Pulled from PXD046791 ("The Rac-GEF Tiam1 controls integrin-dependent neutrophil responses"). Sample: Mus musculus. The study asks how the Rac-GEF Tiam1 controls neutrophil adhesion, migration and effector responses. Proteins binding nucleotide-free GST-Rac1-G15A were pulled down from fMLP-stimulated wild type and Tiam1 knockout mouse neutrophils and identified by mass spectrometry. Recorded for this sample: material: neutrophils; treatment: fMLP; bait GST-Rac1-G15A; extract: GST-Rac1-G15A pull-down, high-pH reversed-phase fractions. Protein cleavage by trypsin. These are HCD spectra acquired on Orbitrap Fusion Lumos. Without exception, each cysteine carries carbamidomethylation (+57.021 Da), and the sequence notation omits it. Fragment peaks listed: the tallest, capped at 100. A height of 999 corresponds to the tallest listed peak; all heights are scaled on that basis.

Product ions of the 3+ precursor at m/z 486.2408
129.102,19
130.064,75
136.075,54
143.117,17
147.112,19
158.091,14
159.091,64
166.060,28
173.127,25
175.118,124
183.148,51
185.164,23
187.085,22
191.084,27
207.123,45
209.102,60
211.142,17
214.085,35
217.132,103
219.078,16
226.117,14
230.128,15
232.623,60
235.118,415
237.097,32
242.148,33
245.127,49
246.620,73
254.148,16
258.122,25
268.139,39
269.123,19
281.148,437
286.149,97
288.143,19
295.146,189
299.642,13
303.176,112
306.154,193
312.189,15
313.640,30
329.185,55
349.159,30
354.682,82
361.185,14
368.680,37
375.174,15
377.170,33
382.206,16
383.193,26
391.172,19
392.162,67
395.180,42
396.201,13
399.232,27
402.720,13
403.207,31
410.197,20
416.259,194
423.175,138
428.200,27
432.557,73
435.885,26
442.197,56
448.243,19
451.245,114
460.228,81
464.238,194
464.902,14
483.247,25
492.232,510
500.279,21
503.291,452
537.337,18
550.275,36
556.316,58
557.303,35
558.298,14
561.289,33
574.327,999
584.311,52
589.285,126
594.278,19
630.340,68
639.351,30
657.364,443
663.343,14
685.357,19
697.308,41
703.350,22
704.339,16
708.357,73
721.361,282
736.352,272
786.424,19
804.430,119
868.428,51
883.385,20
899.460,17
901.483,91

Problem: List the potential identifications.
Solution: PHAWPFM[+15.9949]ASLQR, 99%

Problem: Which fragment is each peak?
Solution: y(1) = 175.118, y(2) = 303.176, y(3) = 416.259, y(4) = 503.291, y(5) = 574.327, y(6) = 721.361, y(6)²⁺ = 361.185, y(7) = 868.428, y(8)²⁺ = 483.247, b(2) = 235.118, b(3) = 306.154, b(4) = 492.232, b(4)²⁺ = 246.620, b(5) = 589.285, b(5)²⁺ = 295.146, b(6) = 736.352, b(6)²⁺ = 368.680, b(7) = 883.385, b(7)²⁺ = 442.197, y(1)-NH3 = 158.091, y(2)-NH3 = 286.149, y(3)-NH3 = 399.232, y(5)-H2O = 556.316, y(5)-NH3 = 557.303, y(6)-CH4SO = 657.364, y(6)-H2O = 703.350, y(6)-NH3 = 704.339, y(6)-CH4SO²⁺ = 329.185, y(7)-CH4SO = 804.430, y(8)-CH4SO = 901.483, y(8)-CH4SO²⁺ = 451.245, b(3)-H2O = 288.143, a(2) = 207.123, a(4) = 464.238, a(5) = 561.289, a(6) = 708.357, int. M[+15.9949]A-CO = 191.084, int. HA = 209.102, int. PF-CO = 217.132, int. M[+15.9949]A = 219.078, int. AW-CO = 230.128, int. LQ = 242.148, int. PF = 245.127, int. AW = 258.122, int. PFM[+15.9949] = 392.162, int. HAW = 395.180, imm(W) = 159.091

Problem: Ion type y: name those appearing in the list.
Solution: y1, y2, y3, y4, y5, y6, y7 and y8.

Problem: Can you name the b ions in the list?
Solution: b2, b3, b4, b5, b6 and b7.